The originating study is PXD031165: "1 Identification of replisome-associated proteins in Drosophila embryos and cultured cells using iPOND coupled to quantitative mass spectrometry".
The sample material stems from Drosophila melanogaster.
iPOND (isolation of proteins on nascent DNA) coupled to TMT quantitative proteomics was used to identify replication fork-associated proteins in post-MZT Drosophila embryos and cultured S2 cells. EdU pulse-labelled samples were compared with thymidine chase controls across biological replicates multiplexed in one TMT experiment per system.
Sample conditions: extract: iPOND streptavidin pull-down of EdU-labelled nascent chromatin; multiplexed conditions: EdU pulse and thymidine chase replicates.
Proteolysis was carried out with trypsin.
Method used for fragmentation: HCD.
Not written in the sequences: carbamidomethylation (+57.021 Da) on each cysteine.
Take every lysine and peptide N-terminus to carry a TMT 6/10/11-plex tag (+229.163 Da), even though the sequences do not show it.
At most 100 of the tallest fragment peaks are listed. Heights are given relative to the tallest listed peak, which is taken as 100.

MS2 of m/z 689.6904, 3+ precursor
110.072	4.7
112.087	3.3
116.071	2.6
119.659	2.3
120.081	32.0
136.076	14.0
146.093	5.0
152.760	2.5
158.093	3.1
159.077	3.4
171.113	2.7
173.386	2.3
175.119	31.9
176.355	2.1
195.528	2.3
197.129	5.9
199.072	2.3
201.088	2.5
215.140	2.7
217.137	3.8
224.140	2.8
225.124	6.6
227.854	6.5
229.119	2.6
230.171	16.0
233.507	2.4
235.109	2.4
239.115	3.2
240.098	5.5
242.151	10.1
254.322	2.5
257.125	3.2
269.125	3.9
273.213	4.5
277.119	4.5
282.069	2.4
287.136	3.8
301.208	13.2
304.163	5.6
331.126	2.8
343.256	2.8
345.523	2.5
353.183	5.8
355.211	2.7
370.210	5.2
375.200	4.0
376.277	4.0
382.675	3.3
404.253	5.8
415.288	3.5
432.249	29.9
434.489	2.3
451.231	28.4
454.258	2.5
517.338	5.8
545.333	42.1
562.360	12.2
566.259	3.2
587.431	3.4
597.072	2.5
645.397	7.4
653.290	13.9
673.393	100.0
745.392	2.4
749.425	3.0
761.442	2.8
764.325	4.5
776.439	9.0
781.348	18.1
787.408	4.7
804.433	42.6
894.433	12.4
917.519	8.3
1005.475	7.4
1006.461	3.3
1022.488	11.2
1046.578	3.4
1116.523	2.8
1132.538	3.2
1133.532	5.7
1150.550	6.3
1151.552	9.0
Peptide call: AMLQMIQQLQSDFER 99%
Modifications: only the fixed ones
Chemical formula: C86[13C]4H148N23[15N]O27S2
Monoisotopic mass: 2066.0492 Da
Error: +0.1 ppm
Cleavages seen: 14 of 14
Taxon: Drosophila melanogaster
Residues whose order the peaks leave open: none
Peaks accounted for:
* 175.12 = y1
* 304.16 = y2
* 451.23 = y3
* 566.26 = y4
* 653.29 = y5
* 781.35 = y6
* 894.43 = y7
* 1022.49 = y8
* 1150.55 = y9
* 301.21 = b1
* 432.25 = b2
* 545.33 = b3
* 673.39 = b4
* 804.43 = b5
* 917.52 = b6
* 158.09 = y1-17
* 287.14 = y2-17
* 764.33 = y6-17
* 1005.48 = y8-17
* 1132.54 = y9-18
* 1133.53 = y9-17
* 787.41 = b5-17
* 273.21 = a1
* 404.25 = a2
* 517.34 = a3
* 645.40 = a4
* 776.44 = a5
* 242.15 = LQ internal
* 257.13 = QQ internal
* 277.12 = FE internal
* 331.13 = QSD internal
* 370.21 = IQQ internal
* 112.09 = immonium R-17
* 120.08 = immonium F
* 230.17 = intact tag